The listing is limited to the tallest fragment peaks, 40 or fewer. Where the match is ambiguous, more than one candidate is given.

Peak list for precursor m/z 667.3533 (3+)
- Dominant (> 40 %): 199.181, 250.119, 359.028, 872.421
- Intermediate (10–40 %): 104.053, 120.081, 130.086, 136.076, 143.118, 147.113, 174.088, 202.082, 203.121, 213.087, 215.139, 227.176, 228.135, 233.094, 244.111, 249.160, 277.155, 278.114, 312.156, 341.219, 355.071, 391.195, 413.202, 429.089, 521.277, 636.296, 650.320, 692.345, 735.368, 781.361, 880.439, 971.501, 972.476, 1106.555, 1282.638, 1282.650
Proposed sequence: LLNYITPDVVHVMMQGR(me)
Conf.: 80%
Measured neutral mass: 1999.038 Da
Identified fragments: {"104.053": "imm(M)", "136.076": "imm(Y)", "199.181": "a2", "227.176": "b2", "312.156": "PDV internal", "341.219": "b3", "391.195": "LNY internal", "413.202": "TPDV internal", "636.296": "y5", "692.345": "y12^2", "735.368": "y6", "872.421": "y7", "971.501": "y8", "1282.638": "y11"}

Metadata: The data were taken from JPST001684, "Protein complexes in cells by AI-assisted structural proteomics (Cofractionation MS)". Sample: Bacillus subtilis subsp. subtilis str. 168. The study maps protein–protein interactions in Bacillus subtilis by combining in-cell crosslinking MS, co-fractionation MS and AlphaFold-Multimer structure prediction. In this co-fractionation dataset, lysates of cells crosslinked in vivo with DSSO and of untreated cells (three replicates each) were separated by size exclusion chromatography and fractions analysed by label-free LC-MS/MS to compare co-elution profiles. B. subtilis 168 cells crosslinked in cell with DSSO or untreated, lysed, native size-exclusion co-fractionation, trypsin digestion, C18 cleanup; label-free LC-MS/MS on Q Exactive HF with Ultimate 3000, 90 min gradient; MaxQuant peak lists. The sample was digested using trypsin.